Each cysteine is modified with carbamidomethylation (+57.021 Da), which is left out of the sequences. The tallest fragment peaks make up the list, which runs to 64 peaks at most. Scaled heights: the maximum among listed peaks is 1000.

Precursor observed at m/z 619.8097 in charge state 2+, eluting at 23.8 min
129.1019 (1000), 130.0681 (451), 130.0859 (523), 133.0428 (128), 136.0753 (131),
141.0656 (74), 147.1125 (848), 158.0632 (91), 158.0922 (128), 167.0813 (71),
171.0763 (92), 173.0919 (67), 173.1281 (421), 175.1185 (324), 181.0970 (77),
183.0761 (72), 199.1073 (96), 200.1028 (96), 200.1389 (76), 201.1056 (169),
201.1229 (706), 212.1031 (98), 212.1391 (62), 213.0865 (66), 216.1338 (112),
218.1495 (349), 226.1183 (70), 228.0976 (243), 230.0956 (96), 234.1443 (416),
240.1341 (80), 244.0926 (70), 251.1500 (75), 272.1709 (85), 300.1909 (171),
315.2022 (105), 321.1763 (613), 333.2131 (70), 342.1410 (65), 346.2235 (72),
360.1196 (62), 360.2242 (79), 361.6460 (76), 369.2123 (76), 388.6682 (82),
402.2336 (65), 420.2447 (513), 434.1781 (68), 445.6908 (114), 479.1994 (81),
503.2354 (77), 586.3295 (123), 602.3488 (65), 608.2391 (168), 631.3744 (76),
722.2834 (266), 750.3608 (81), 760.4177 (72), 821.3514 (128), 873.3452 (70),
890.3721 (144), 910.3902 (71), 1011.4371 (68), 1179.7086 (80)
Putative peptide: [Delta:H(2)C(2)]-SNNHENVSLAK (high)
Modifications: an acetaldehyde adduct on the N-terminus
Calculated mass: 1237.6051 Da
Mass error: -0.2 ppm
Matched intensity: 46%
Cleavages seen: 8 of 10
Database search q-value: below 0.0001
From protein: YTH domain-containing protein 1 (YTHDC1, Q96MU7)
Protein's organism: Homo sapiens
Measured neutral mass: 1237.605 Da
Order not shown by the fragments: S1-N2, S8-L9
Peak annotations: y1 147.1125; y2 218.1495; y6 631.3744; y7 760.4177; b2 228.0976; b3 342.1410; b4 479.1994; b5 608.2391; b6 722.2834; b6^2+ 361.6460; b7 821.3514; y1-18 129.1019; y1-17 130.0859; y2-18 200.1389; y2-17 201.1229; b8-18 890.3721; b8-18^2+ 445.6908; a2 200.1028; int VSL 300.1909

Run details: The sample originates from Homo sapiens. Digestion of the proteins employed trypsin. Mass spectrometer: Q Exactive HF. Fragmentation method: HCD.